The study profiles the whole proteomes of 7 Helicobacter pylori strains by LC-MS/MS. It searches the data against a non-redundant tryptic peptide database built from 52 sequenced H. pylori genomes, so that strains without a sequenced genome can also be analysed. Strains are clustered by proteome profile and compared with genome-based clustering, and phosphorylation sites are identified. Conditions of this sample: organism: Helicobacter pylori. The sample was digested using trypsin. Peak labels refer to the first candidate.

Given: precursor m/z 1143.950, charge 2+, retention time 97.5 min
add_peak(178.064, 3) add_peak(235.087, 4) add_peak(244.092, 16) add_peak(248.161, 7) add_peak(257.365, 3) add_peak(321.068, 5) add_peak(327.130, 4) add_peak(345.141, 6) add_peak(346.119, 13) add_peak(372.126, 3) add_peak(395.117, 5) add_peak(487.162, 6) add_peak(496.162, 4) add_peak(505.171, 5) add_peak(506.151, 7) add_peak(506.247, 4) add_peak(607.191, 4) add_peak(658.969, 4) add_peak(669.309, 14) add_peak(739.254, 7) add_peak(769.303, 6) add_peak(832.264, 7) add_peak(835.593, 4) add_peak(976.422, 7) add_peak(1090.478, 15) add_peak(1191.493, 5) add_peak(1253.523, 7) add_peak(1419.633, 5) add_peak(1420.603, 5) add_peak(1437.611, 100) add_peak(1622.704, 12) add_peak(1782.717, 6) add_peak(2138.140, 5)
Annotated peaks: y2 +TK = 248.161 | y4 +EE = 506.247 | y5 +Y = 669.309 | y8 +SGY = 976.422 | y9 +N = 1090.478 | y10 +Y = 1253.523 | y12 +PS = 1437.611 | y14 +GQ = 1622.704 | y15 +C(cam) = 1782.717 | b2 +DQ = 244.092 | b3 +T = 345.141 | b4 +C(cam) = 505.171 | y12-18 = 1419.633 | y12-17 = 1420.603 | b3-18 = 327.130 | b4-18 = 487.162 | b7-18 = 832.264 | internal-C(cam)C(cam) = 321.068 | internal-C(cam)GQ = 346.119 | internal-C(cam)C(cam)GQ = 506.151
Peptide: DQTC(cam)C(cam)GQPSYNSGYYEETK
Confidence: very strong, 99%
Theoretical neutral mass: 2285.8841 Da | Intensity explained: 82% | Residues whose order the peaks leave open: D1-Q2, G6-Q7, P8-S9, S12-Y14, T18-K19